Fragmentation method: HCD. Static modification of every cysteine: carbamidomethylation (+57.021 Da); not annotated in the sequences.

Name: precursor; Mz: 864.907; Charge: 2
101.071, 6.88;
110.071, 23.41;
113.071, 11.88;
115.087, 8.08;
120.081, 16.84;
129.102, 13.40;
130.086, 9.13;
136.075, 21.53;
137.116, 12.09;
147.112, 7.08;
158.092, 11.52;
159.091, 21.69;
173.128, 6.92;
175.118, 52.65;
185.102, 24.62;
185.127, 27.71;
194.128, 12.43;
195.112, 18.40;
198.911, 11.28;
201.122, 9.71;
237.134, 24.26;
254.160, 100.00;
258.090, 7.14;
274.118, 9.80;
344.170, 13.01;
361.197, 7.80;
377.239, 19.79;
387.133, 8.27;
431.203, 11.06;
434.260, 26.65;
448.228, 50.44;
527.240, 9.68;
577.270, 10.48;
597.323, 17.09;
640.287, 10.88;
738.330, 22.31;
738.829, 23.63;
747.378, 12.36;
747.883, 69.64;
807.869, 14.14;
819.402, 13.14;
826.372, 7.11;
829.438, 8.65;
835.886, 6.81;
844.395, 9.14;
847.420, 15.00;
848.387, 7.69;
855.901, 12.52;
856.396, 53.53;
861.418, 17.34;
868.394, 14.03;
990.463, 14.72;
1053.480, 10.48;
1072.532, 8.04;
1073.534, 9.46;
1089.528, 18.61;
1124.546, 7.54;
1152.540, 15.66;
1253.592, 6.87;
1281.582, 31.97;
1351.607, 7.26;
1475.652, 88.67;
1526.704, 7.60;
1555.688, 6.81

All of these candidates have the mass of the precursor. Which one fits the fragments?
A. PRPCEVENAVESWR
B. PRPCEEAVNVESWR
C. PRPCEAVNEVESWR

A, sequence PRPCEVENAVESWR.

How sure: 0.99
Peak labels:
| m/z | ion |
|---|---|
| 158.092 | y1-NH3 |
| 159.091 | immonium W |
| 175.118 | y1 |
| 237.134 | b2-NH3 |
| 254.160 | b2 |
| 258.090 | internal-PC |
| 274.118 | internal-SW |
| 344.170 | y2-NH3 |
| 361.197 | y2 |
| 387.133 | internal-PCE |
| 431.203 | y3-NH3 |
| 448.228 | y3 |
| 527.240 | b9 2+ |
| 577.270 | y4 |
| 640.287 | b5 |
| 738.330 | y12 2+ |
| 738.829 | y12 2+ isotope |
| 747.378 | y6 |
| 807.869 | y13-NH3 2+ |
| 844.395 | y7-NH3 |
| 855.901 | p-H2O 2+ |
| 856.396 | p-NH3 2+ |
| 861.418 | y7 |
| 868.394 | b7 |
| 990.463 | y8 |
| 1053.480 | b9 |
| 1089.528 | y9 |
| 1124.546 | a10 |
| 1152.540 | b10 |
| 1253.592 | a11 |
| 1281.582 | b11 |
| 1475.652 | y12 |